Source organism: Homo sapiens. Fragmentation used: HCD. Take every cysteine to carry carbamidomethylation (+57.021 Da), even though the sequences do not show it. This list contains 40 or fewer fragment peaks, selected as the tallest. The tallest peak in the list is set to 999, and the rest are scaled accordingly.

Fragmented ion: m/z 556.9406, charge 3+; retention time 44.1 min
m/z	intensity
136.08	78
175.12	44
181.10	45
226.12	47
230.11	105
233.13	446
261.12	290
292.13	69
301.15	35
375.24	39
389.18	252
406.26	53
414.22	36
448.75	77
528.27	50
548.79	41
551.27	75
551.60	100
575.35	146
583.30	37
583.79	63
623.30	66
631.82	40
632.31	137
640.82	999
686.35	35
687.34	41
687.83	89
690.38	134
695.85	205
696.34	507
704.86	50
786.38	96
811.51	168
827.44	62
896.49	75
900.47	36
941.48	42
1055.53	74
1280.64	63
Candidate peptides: {"PYQPQNNHDSLLSR": 0.99}
Error: -1.0 ppm
Explained intensity: 83%
Backbone bonds with an ion: 10 of 13
Source protein: Tubby-related protein 3 (TULP3, O75386)
Residues: 336-349
Taxon: Homo sapiens
Neutral mass: 1667.800 Da
Residues the ladder does not order: P4-Q5, S10-L11, L12-S13
Labelled peaks: 640.82 (y11(2+)); 696.34 (y12-NH3(2+)); 233.13 (a2); 261.12 (b2); 389.18 (b3); 695.85 (y12-H2O(2+)); 575.35 (y5); 632.31 (y11-NH3(2+)); 690.38 (y6); 551.60 (p-NH3(3+) iso1); 786.38 (y13(2+)); 136.08 (Imm-Y); 551.27 (p-NH3(3+)); 1055.53 (y9); 292.13 (YQ internal); 1280.64 (y11); 583.79 (y10-NH3(2+)); 827.44 (y7); 528.27 (y9(2+)); 704.86 (y12(2+)); 226.12 (QP internal); 175.12 (y1); 941.48 (y8); 631.82 (y11-H2O(2+)); 375.24 (y3); 583.30 (y10-H2O(2+)); 414.22 (y7(2+))